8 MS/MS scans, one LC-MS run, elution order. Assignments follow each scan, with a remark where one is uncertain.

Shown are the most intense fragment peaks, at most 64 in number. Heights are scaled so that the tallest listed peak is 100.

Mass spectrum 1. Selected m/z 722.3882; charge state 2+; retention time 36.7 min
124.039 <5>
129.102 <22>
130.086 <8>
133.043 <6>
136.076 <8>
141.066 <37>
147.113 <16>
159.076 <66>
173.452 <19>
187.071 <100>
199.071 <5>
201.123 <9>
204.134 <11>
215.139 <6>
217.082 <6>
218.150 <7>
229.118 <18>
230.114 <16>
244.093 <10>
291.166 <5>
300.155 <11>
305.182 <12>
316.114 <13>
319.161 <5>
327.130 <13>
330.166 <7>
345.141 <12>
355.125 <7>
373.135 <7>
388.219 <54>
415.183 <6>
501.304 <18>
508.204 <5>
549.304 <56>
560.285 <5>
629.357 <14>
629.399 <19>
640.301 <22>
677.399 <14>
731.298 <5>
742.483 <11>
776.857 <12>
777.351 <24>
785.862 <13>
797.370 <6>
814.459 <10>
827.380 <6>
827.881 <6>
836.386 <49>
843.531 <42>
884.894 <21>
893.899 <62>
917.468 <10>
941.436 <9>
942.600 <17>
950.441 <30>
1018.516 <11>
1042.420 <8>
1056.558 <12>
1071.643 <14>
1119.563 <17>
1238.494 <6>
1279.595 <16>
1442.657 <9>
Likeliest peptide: GEGEEVTIKLPSGK (confidence 0.99)
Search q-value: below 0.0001; Species: Sulfurospirillum multivorans; Precursor neutral mass: 1442.762 Da
Fragment ions: 147.11: y1, 204.13: y2, 291.17: y3, 388.22: y4, 501.30: y5, 629.40: y6, 742.48: y7, 843.53: y8, 942.60: y9, 1071.64: y10, 629.36: y12++, 187.07: b2, 244.09: b3, 373.14: b4, 1056.56: b10, 129.10: y1-H2O, 130.09: y1-NH3, 355.13: b4-H2O, 797.37: b8-H2O, 159.08: a2, 345.14: a4, 316.11: int. EGE, 330.17: int. EVT, 415.18: int. GEEV

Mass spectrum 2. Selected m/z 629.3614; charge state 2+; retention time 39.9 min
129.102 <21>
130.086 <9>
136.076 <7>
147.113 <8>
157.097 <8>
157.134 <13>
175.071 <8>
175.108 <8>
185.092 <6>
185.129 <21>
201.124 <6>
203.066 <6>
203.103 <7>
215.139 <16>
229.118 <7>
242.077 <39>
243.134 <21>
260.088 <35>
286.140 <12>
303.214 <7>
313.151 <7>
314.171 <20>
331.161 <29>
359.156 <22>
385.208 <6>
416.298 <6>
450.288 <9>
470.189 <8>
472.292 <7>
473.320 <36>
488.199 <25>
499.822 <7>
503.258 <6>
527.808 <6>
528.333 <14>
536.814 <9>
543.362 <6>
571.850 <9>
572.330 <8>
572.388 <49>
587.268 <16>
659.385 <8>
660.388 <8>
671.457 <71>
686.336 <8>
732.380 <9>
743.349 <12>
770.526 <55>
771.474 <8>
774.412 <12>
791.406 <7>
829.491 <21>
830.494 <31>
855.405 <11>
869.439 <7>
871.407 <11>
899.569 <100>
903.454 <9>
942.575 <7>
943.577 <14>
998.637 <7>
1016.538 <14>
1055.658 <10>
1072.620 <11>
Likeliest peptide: DSGVEVVVGLRK (confidence 0.99)
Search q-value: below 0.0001; Precursor neutral mass: 1256.708 Da
Fragment ions: 147.11: y1, 303.21: y2, 416.30: y3, 473.32: y4, 572.39: y5, 671.46: y6, 770.53: y7, 899.57: y8, 450.29: y8++, 998.64: y9, 499.82: y9++, 1055.66: y10, 528.33: y10++, 571.85: y11++, 203.07: b2, 260.09: b3, 359.16: b4, 488.20: b5, 587.27: b6, 686.34: b7, 129.10: y1-H2O, 130.09: y1-NH3, 242.08: b3-H2O, 470.19: b5-H2O, 175.07: a2, 331.16: a4, 157.10: int. GV, 201.12: int. VE-CO, 229.12: int. VE, 286.14: int. GVE, 385.21: int. GVEV
Likely also present: LAELGINELRK (2+, m/z 628.37): 185.13: b2, 314.17: b3, 659.39: y5, 829.49: y7, 942.58: y8

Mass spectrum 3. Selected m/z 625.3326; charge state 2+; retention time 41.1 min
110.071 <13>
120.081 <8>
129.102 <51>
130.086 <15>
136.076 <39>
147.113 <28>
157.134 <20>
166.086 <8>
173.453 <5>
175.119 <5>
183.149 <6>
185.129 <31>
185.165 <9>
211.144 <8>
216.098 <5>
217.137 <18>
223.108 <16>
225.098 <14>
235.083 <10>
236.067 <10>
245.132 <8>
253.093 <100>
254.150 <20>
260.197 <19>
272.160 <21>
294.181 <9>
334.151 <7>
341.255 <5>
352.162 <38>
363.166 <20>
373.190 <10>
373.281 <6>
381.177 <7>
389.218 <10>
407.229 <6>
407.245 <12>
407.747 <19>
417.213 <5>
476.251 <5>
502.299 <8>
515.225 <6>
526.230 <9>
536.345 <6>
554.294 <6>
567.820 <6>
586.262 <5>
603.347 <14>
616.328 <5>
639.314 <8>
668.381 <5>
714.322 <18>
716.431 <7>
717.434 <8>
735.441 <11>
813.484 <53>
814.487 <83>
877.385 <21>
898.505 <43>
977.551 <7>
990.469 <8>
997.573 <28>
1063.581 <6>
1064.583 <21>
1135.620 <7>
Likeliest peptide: DHVYAQYIIK (confidence 0.99)
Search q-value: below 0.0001; Species: Sulfurospirillum multivorans; Precursor neutral mass: 1248.651 Da
Fragment ions: 147.11: y1, 260.20: y2, 373.28: y3, 536.35: y4, 735.44: y6, 898.51: y7, 997.57: y8, 567.82: y9++, 253.09: b2, 352.16: b3, 515.23: b4, 586.26: b5, 714.32: b6, 877.39: b7, 990.47: b8, 129.10: y1-H2O, 130.09: y1-NH3, 235.08: b2-H2O, 334.15: b3-H2O, 225.10: a2, 616.33: precursor-H2O++, 363.17: int. YAQ, 476.25: int. AQYI, 526.23: int. YAQY, 110.07: H immonium, 136.08: Y immonium
Likely also present: LASYPLTGGQIK (2+, m/z 624.35): 185.13: b2, 272.16: b3, 502.30: y5, 603.35: y6, 716.43: y7, 813.48: y8, 1063.58: y10

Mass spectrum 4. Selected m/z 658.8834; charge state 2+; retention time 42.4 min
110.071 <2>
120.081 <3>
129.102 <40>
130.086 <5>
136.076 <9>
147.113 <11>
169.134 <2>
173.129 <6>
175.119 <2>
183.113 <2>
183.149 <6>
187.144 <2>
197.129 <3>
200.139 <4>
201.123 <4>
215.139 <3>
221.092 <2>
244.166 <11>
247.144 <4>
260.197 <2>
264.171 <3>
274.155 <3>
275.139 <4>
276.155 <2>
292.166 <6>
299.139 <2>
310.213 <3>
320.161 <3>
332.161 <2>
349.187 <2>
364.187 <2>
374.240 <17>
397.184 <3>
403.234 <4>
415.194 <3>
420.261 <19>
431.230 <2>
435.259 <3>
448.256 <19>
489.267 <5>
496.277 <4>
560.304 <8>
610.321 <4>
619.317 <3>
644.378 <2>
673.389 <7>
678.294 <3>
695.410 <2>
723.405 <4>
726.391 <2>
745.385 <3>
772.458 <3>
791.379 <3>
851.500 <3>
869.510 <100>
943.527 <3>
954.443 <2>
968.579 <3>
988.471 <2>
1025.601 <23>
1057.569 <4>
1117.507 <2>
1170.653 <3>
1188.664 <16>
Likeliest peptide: KYGVPVIADGGIK (confidence 0.99)
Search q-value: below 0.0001; Species: Sulfurospirillum multivorans; Precursor neutral mass: 1315.752 Da
Fragment ions: 147.11: y1, 260.20: y2, 374.24: y4, 489.27: y5, 560.30: y6, 673.39: y7, 772.46: y8, 869.51: y9, 435.26: y9++, 968.58: y10, 1025.60: y11, 1188.66: y12, 292.17: b2, 349.19: b3, 448.26: b4, 644.38: b6, 943.53: b9, 1057.57: b11, 1170.65: b12, 129.10: y1-H2O, 130.09: y1-NH3, 851.50: y9-H2O, 274.16: b2-H2O, 275.14: b2-NH3, 332.16: b3-NH3, 431.23: b4-NH3, 264.17: a2, 420.26: a4, 169.13: int. VP-CO, 197.13: int. VP, 221.09: int. YG, 310.21: int. PVI, 320.16: int. YGV, 496.28: int. PVIAD, 136.08: Y immonium

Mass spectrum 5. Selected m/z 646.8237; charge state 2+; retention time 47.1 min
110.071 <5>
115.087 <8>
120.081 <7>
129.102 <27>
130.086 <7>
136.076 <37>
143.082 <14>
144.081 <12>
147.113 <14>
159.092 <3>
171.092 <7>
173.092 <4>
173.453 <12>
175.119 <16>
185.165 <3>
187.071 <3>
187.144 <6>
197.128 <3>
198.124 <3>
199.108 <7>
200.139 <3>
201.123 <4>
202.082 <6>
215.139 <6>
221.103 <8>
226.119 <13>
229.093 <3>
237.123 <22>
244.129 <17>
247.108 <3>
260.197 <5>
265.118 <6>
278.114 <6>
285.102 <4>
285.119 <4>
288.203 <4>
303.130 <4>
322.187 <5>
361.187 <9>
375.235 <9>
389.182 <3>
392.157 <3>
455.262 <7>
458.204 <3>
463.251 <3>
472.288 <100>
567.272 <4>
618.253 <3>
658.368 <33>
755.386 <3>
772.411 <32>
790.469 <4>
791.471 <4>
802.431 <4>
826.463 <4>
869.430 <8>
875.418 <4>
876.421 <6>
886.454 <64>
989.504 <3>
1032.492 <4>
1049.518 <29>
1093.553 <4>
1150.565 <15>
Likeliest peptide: AATYNNWPSLR (confidence 0.99)
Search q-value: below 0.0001; Precursor neutral mass: 1291.633 Da
Fragment ions: 175.12: y1, 288.20: y2, 375.24: y3, 472.29: y4, 658.37: y5, 772.41: y6, 886.45: y7, 1049.52: y8, 1150.57: y9, 143.08: b2, 244.13: b3, 455.26: y4-NH3, 755.39: y6-NH3, 869.43: y7-NH3, 1032.49: y8-NH3, 567.27: y9-NH3++, 226.12: b3-H2O, 389.18: b4-H2O, 618.25: b6-NH3, 115.09: a2, 173.09: int. AT, 201.12: int. SL, 229.09: int. NN, 237.12: int. TY-CO, 247.11: int. TY-H2O, 265.12: int. TY, 278.11: int. YN, 392.16: int. YNN, 136.08: Y immonium, 159.09: W immonium

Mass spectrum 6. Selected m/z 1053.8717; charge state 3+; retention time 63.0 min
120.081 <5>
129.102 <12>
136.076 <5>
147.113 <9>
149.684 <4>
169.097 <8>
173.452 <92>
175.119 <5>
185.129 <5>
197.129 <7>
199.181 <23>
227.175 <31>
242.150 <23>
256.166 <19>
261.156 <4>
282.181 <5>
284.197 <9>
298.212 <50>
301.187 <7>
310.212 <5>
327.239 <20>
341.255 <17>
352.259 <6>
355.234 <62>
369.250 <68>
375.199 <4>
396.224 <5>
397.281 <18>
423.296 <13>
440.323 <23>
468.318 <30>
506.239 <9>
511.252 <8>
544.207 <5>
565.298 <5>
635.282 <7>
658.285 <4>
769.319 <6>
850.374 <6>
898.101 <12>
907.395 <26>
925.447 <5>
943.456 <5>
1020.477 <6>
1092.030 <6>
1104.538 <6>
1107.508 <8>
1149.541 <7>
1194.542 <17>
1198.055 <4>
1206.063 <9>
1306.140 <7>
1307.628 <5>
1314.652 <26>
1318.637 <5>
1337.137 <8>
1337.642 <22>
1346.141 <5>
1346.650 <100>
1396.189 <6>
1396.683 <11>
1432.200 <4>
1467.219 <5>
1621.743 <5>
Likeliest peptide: LLAAVPAINDM[Oxidation]ATIKGEQISSIGSQEMNNK (confidence 0.99)
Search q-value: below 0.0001; Species: Sulfurospirillum multivorans; Precursor neutral mass: 3158.593 Da
Fragment ions: 147.11: y1, 261.16: y2, 375.20: y3, 506.24: y4, 635.28: y5, 850.37: y7, 907.40: y8, 1020.48: y9, 1107.51: y10, 1194.54: y11, 1307.63: y12, 1621.74: y15, 1206.06: y22++, 1346.65: y25++, 1396.19: y26++, 1467.22: y28++, 227.18: b2, 298.21: b3, 369.25: b4, 468.32: b5, 129.10: y1-H2O, 1314.65: y25-CH4SO++, 1337.64: y25-H2O++, 199.18: a2, 341.26: a4, 440.32: a5, 169.10: int. PA, 185.13: int. LA, 197.13: int. VP, 242.15: int. QI, 256.17: int. LAA, 282.18: int. PAI, 355.23: int. LAAV, 396.22: int. PAIN, 511.25: int. PAIND, 658.29: int. PAINDM[Oxidation], 1396.68: y26++ isotope

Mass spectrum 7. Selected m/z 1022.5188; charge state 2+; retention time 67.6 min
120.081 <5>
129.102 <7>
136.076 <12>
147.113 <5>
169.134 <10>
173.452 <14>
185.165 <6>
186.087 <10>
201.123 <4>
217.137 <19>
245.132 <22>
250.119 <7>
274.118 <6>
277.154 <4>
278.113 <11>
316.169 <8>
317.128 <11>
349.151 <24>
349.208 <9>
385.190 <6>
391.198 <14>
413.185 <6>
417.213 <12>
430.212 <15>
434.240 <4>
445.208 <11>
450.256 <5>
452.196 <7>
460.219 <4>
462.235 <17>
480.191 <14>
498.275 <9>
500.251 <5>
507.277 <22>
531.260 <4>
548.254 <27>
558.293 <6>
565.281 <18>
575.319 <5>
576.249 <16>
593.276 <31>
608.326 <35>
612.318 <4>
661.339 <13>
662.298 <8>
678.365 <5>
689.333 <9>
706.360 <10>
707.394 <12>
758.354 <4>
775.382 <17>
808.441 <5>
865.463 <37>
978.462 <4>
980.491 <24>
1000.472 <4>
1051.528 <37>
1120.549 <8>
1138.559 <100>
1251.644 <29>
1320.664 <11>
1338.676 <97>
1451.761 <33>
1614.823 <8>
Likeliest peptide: LMANYISISADGTVTGTTTK (confidence 0.99)
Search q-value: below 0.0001; Species: Sulfurospirillum multivorans; Precursor neutral mass: 2043.023 Da
Fragment ions: 147.11: y1, 349.21: y3, 450.26: y4, 507.28: y5, 608.33: y6, 707.39: y7, 808.44: y8, 865.46: y9, 980.49: y10, 1051.53: y11, 1138.56: y12, 1251.64: y13, 1338.68: y14, 1451.76: y15, 1614.82: y16, 245.13: b2, 316.17: b3, 430.21: b4, 593.28: b5, 706.36: b6, 129.10: y1-H2O, 1120.55: y12-H2O, 1320.66: y14-H2O, 413.19: b4-NH3, 576.25: b5-NH3, 689.33: b6-NH3, 775.38: b7-H2O, 217.14: a2, 565.28: a5, 678.37: a6, 186.09: int. AN, 201.12: int. IS, 250.12: int. NY-CO, 277.15: int. YI, 278.11: int. NY, 317.13: int. MAN, 349.15: int. ANY, 391.20: int. NYI, 462.24: int. ANYI, 480.19: int. MANY, 136.08: Y immonium

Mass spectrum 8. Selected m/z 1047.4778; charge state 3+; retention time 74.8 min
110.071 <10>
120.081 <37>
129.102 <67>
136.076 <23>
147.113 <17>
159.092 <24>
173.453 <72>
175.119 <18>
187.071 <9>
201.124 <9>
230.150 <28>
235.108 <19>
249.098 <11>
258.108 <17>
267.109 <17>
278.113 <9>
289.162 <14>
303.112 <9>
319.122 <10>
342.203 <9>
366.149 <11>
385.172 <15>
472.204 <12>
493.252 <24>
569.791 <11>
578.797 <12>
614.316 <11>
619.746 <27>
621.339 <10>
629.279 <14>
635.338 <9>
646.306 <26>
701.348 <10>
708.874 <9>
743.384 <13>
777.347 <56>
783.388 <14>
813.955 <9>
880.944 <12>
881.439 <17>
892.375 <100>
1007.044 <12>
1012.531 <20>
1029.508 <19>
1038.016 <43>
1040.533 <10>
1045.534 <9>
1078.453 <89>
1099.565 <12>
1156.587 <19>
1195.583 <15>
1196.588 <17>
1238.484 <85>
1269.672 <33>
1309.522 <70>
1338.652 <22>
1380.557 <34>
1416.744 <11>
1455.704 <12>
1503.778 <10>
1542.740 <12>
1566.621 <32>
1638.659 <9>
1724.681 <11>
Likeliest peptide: TKPTGESPTLSGLFSAGEAAC[Carbamidomethyl]WDM[Oxidation]HGFNR (confidence 0.80) or TKPTGESPTLSGLFSAGEAAC[Carbamidomethyl]WDMH[Oxidation]GFNR (confidence 0.20)
Positional isomers that this scan does not fully resolve.
Species: Sulfurospirillum multivorans; Precursor neutral mass: 3139.412 Da
Fragment ions (first sequence): 175.12: y1, 289.16: y2, 493.25: y4, 777.35: y6, 892.38: y7, 1078.45: y8, 1238.48: y9, 619.75: y9++, 1309.52: y10, 1380.56: y11, 1566.62: y13, 1724.68: y15, 230.15: b2, 614.32: b6, 701.35: b7, 1012.53: b10, 1099.57: b11, 1156.59: b12, 578.80: b12++, 1269.67: b13, 635.34: b13++, 1416.74: b14, 708.87: b14++, 1503.78: b15, 880.94: b18++, 881.44: b9-H2O, 569.79: b12-H2O++, 743.38: b15-H2O++, 187.07: int. GE, 201.12: int. LS, 235.11: int. FS, 258.11: int. AGE, 303.11: int. AAC[Carbamidomethyl], 385.17: int. PTGE, 472.20: int. PTGES, 110.07: H immonium, 120.08: F immonium, 159.09: W immonium

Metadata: The study's record names Sulfurospirillum multivorans and Sulfurospirillum cavolei NBRC 109482. The sample: material: cells; extract: crude extract, short SDS gel cleanup. Proteins were cut into peptides with trypsin. Fragment spectra were generated by HCD and measured on Orbitrap Fusion.